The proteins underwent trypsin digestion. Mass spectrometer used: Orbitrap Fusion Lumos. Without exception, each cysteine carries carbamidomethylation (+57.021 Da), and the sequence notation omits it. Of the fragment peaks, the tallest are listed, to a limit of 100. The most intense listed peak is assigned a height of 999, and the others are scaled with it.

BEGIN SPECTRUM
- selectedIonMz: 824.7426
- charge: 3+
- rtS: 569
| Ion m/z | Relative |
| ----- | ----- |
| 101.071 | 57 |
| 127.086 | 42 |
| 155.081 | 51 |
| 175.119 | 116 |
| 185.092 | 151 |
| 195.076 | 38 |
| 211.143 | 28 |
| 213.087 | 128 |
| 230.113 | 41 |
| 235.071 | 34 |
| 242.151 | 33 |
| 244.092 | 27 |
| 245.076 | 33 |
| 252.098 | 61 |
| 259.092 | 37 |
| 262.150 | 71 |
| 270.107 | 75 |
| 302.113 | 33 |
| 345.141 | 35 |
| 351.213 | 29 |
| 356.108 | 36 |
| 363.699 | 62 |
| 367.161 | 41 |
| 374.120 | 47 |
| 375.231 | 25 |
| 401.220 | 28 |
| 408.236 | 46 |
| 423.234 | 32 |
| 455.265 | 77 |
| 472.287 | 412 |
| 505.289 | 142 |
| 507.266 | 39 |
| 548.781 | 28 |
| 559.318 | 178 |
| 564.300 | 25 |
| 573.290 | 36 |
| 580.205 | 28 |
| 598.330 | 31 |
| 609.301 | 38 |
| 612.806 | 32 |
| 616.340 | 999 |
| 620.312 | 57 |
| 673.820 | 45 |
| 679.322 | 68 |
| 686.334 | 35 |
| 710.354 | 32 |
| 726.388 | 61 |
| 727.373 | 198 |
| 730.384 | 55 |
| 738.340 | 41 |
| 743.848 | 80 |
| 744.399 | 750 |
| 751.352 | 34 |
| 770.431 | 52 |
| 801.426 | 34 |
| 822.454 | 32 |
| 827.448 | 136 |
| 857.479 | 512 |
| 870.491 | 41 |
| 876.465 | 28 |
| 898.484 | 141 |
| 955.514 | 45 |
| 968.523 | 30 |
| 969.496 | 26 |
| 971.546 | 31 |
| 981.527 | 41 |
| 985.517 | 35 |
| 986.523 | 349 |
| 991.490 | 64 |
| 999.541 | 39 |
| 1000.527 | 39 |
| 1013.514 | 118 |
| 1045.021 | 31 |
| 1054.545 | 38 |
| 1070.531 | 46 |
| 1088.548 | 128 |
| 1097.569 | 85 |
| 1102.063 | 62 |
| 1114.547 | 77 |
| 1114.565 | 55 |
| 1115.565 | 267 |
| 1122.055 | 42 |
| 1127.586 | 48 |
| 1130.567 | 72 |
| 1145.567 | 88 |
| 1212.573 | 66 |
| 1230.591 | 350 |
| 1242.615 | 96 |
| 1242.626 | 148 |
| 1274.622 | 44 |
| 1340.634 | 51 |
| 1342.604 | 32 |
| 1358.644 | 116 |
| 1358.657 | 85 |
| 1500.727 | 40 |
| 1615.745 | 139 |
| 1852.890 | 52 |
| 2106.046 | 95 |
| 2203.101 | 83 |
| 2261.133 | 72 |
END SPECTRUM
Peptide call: DPGPPRPPAGATQDEELQGSPLSR (confidence 0.99)
Mods: none; Elemental formula: C104H166N32O38; Precursor error: +0.8 ppm; Intensity explained: 78%
Labelled peaks: 101.071 imm(Q); 127.086 int(PG-CO); 155.081 int(PG); 175.119 y1; 185.092 a2; 195.076 b2-H2O; 211.143 int(PL); 213.087 b2; 230.113 int(TQ); 242.151 int(LQ); 244.092 int(QD); 245.076 int(DE); 252.098 b3-H2O; 259.092 int(EE); 262.150 y2; 270.107 b3; 345.141 int(TQD); 351.213 int(PPR); 356.108 int(DEE-H2O); 363.699 y7-H2O++; 367.161 b4; 374.120 int(DEE); 375.231 y3; 408.236 int(GPPR); 455.265 y4-NH3; 472.287 y4; 505.289 int(PGPPR); 507.266 b11++; 548.781 b12-H2O++; 559.318 y5; 598.330 y6-H2O; 612.806 b13-H2O++; 616.340 y6; 620.312 b6; 679.322 b14++; 726.388 y7-H2O; 727.373 y7-NH3; 743.848 b15++; 744.399 y7; 857.479 y8; 968.523 y9-H2O; 969.496 y9-NH3; 985.517 a11; 986.523 y9; 1013.514 b11; 1045.021 y20-NH3++; 1097.569 y10-H2O; 1102.063 y21++; 1114.565 b12; 1115.565 y10; 1122.055 y22-NH3++; 1130.567 y22++; 1212.573 y11-H2O; 1230.591 y11; 1242.626 b13; 1340.634 b14-NH3; 1358.657 y12; 1615.745 b16; 1852.890 y18; 2106.046 y20; 2203.101 y21